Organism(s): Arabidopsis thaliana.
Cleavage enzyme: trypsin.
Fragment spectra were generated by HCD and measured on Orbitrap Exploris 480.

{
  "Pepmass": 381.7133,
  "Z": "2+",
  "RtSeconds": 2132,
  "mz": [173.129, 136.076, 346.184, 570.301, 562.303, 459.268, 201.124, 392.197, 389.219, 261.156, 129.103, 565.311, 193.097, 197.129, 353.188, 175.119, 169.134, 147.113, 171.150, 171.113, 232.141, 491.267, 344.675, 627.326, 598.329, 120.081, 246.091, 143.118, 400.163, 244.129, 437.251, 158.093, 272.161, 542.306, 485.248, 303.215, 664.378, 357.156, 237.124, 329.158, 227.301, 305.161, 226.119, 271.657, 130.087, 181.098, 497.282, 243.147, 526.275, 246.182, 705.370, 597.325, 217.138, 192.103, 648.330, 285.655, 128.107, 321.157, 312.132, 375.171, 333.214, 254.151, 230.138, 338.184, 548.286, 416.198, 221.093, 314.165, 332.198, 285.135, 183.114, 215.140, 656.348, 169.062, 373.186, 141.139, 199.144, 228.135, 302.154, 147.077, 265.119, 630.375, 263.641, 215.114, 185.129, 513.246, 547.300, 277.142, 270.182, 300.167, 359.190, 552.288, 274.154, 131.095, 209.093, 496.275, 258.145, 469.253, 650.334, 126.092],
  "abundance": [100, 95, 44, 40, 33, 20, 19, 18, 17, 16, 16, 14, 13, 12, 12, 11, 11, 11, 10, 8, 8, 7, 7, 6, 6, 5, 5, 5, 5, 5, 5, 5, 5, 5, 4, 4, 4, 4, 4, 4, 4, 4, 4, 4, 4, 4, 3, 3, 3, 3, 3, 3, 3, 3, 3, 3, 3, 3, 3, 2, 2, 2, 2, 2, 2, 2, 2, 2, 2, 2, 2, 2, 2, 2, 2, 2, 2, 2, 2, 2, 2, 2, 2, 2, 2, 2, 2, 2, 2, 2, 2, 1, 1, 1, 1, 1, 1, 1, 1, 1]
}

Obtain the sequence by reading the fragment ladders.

The precursor ion at m/z 381.7133 carries charge 2+, so its neutral mass is 761.412 Da.

y ions read from the C-terminal end; the starting point is water plus a proton (19.018):
y1 147.113: +128.095 = K
y2 261.156: +114.043 = N
y3 392.197: +131.041 = M
y4 491.267: +99.070 = V
y5 562.303: +71.036 = A
Mass difference, last y ion to MH+: 200.12 = a gap that could be L/I + S, or T + V

b ions in order from the N-terminus, measured from a proton (1.007):
b2 201.124: +200.117 = a gap that could be L/I + S, or T + V
b3 272.161: +71.037 = A

These singly charged ions give only part of the sequence: (200.117 Da)AVMNK.

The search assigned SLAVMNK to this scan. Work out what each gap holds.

200.117 = SL (calculated 200.116)
Peptide mass: 761.411 Da (calculated).

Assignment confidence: 0.95
Annotated peaks: 173.129 -> a2, 562.303 -> y5, 201.124 -> b2, 392.197 -> y3, 261.156 -> y2, 129.103 -> y1-H2O, 147.113 -> y1, 491.267 -> y4, 244.129 -> y2-NH3, 272.161 -> b3, 130.087 -> y1-NH3, 243.147 -> y2-H2O, 375.171 -> y3-NH3, 254.151 -> b3-H2O, 416.198 -> internal AVMN, 183.114 -> b2-H2O, 302.154 -> internal AVM